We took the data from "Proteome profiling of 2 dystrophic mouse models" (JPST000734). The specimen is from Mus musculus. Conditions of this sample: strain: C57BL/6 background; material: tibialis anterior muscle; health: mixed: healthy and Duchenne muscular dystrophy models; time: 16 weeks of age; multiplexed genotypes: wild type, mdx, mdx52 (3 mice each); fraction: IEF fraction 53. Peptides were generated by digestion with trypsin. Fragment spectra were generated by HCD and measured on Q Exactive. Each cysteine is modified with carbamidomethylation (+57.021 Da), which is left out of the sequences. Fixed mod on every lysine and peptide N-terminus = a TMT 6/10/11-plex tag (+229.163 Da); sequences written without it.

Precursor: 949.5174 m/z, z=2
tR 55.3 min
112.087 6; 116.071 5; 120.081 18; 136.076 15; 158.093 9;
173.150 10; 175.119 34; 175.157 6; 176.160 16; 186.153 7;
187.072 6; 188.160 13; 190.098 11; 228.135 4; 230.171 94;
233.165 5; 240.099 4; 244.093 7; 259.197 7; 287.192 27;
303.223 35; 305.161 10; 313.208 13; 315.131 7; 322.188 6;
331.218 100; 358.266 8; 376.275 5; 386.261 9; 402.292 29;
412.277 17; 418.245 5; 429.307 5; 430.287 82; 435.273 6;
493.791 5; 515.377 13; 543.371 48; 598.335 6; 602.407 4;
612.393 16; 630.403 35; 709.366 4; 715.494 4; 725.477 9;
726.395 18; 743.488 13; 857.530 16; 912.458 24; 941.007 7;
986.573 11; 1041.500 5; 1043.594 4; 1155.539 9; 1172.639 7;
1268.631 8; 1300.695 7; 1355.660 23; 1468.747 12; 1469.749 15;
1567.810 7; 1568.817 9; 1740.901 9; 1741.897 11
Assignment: TVISLNEGEQYLFR [very strong]
Modifications: only the fixed ones; Formula: C83[13C]4H137N20[15N]O26; Calculated monoisotopic mass: 1897.0148 Da; Share of listed intensity explained: 82%; Stretches of unproven order: none
Ions assigned: R-NH3 immonium 112.087, F immonium 120.081, Y immonium 136.076, y(1)-NH3 158.093, y(1) 175.119, int(EG) 187.072, int(LN) 228.135, intact tag 230.171, int(NE) 244.093, a(1) 303.223, y(2)-NH3 305.161, int(GEQ) 315.131, y(2) 322.188, b(1) 331.218, a(2) 402.292, b(2)-H2O 412.277, y(3)-NH3 418.245, b(2) 430.287, y(3) 435.273, a(3) 515.377, b(3) 543.371, y(4) 598.335, a(4) 602.407, b(4)-H2O 612.393, b(4) 630.403, y(5)-NH3 709.366, a(5) 715.494, b(5)-H2O 725.477, y(5) 726.395, b(5) 743.488, b(6) 857.530, y(7) 912.458, precursor-NH3++ 941.007, b(7) 986.573, y(8) 1041.500, b(8) 1043.594, y(9) 1155.539, b(9) 1172.639, y(10) 1268.631, b(10) 1300.695, y(11) 1355.660, y(12) 1468.747, y(12) isotope 1469.749, y(13) 1567.810, y(13) isotope 1568.817